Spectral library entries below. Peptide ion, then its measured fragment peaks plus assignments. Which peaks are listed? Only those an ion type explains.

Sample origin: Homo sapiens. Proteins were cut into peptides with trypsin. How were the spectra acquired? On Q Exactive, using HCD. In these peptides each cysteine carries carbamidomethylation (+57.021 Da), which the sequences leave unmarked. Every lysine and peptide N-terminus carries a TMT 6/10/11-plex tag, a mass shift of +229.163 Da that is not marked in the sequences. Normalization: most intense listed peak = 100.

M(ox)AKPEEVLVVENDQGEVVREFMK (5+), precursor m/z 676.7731
120.08 7 Imm-F
230.17 46 tag ion
356.15 10 internal-PEE
376.28 49 y1
470.27 10 y5++
507.32 20 y2
519.80 22 y6++
569.34 37 y7++
584.36 49 internal-KPE
633.86 13 y8++
662.37 100 y9++
717.39 9 y10-H2O++
717.89 46 y10-NH3++
726.40 61 y10++
741.50 7 b3-CH4SO
783.43 15 y4
783.91 29 y11++
832.42 10 y12-NH3++
840.93 36 y12++
896.45 14 y13-H2O++
896.95 22 y13-NH3++
905.45 27 y13++
922.50 11 y5-NH3
946.47 11 y14-NH3++
954.99 19 y14++
1021.57 8 y6-NH3
1166.61 8 y18-NH3++
How sure: 0.99

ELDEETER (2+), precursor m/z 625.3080
158.09 16 y1-NH3
175.12 100 y1
203.10 12 internal-ET-CO
213.09 4 internal-ET-H2O
230.17 58 tag ion
231.10 13 internal-ET
287.14 4 y2-NH3
304.16 6 y2
331.22 22 a1
359.21 39 b1
388.18 5 y3-NH3
405.21 31 y3
444.30 10 a2
472.30 23 b2
534.25 19 y4
587.32 93 b3
616.30 4 precursor-H2O++
645.28 5 y5-H2O
663.29 69 y5
688.37 13 a4
716.37 55 b4
761.30 5 y6-NH3
778.32 12 y6
817.42 20 a5
845.41 49 b5
891.40 26 y7
918.46 4 a6
928.44 16 b6-H2O
946.46 12 b6
How sure: 0.99